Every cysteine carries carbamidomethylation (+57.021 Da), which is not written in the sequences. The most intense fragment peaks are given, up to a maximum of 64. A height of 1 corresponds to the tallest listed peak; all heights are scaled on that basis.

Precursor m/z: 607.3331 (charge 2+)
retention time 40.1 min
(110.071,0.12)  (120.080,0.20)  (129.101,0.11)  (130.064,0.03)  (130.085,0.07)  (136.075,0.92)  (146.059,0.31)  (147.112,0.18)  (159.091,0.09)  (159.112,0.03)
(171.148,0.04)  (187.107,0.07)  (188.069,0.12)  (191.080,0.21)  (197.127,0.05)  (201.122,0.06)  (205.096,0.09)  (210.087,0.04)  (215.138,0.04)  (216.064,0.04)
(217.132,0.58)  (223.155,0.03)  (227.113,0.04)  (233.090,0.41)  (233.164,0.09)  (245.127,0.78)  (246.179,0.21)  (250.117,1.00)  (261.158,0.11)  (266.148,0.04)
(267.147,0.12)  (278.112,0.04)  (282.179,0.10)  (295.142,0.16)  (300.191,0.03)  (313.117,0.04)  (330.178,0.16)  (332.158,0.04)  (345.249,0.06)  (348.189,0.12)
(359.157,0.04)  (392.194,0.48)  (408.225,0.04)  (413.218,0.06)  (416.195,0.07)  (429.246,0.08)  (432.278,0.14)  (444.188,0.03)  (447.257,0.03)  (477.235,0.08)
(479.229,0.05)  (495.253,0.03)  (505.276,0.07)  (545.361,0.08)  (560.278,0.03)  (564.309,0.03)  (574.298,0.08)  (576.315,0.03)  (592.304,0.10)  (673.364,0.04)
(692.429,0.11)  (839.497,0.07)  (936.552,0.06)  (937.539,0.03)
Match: NYPFFLSVVK
Probability: 0.99
Mods: none; Elemental formula: C61H88N12O14; Monoisotopic mass: 1212.6543 Da; Precursor mass error: -2.2 ppm; Explained intensity: 48%; Bonds covered: 8 of 9; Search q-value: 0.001; Observed mass: 1212.652 Da; Order taken from the database: N1-Y2
Annotated peaks: Imm-F 120.080; y_1-H2O 129.101; y_1-NH3 130.085; Imm-Y 136.075; y_1 147.112; y_2 246.179; a_2 250.117; b_2 278.112; internal LSV-H2O 282.179; internal LSV 300.191; internal FLS-H2O 330.178; y_3 345.249; internal FLS 348.189; internal PFF 392.194; internal FFL 408.225; y_4 432.278; internal FLSV 447.257; internal PFFL 505.276; y_5 545.361; y_6 692.429; y_7 839.497; y_8 936.552

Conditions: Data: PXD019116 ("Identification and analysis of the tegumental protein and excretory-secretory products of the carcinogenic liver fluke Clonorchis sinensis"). The study's record names Rattus norvegicus and Clonorchis sinensis. The sample: time: adult stage. Peptides were generated by digestion with trypsin. The spectra were recorded on LTQ Orbitrap Elite.